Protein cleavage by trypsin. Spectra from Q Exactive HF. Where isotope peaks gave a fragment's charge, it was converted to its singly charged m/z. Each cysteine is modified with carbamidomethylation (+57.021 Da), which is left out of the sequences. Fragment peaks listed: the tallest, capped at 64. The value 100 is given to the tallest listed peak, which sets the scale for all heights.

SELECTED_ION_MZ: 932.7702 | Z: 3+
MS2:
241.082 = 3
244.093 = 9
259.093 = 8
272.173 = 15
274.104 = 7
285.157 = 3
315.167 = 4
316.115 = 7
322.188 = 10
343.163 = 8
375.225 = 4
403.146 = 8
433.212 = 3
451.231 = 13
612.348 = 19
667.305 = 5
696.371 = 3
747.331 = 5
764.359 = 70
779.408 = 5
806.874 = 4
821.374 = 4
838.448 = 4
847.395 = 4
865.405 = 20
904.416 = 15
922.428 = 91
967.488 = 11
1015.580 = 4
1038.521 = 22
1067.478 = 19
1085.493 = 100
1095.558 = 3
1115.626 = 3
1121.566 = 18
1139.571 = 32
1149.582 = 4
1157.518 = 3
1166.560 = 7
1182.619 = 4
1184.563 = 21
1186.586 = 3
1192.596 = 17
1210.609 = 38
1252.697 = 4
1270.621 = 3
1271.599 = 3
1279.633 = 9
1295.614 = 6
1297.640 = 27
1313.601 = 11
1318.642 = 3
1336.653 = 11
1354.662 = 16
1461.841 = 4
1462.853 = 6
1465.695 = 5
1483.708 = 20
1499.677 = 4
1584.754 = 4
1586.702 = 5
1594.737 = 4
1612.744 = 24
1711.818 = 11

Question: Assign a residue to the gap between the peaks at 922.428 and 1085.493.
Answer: Difference 163.065, in line with tyrosine (Y) (residue mass 163.063).

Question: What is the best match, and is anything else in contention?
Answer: DAGVLRPEEATASGEEVYGTPTDEFR, 0.99

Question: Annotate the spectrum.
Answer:
241.082 internal EE-H2O
244.093 b3
259.093 internal EE
274.104 internal SGE
315.167 a4
316.115 internal GEE
322.188 y2
343.163 b4
403.146 internal SGEE
451.231 y3
612.348 b6
667.305 y5
747.331 y6-NH3
764.359 y6
806.874 b16++
838.448 b8
847.395 y7-H2O
865.405 y7
904.416 y8-H2O
922.428 y8
967.488 b9
1038.521 b10
1067.478 y9-H2O
1085.493 y9
1121.566 b11-H2O
1139.571 b11
1166.560 y10-H2O
1182.619 a12
1184.563 y10
1192.596 b12-H2O
1210.609 b12
1279.633 b13-H2O
1297.640 b13
1313.601 y11
1336.653 b14-H2O
1354.662 b14
1465.695 b15-H2O
1483.708 b15
1499.677 y13
1584.754 a16
1586.702 y14
1594.737 b16-H2O
1612.744 b16
1711.818 b17

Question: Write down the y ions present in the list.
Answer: y2, y3, y5, y6, y7, y8, y9, y10, y11, y13 and y14.

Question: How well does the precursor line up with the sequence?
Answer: The error is +0.1 ppm, given a calculated m/z of 932.7701.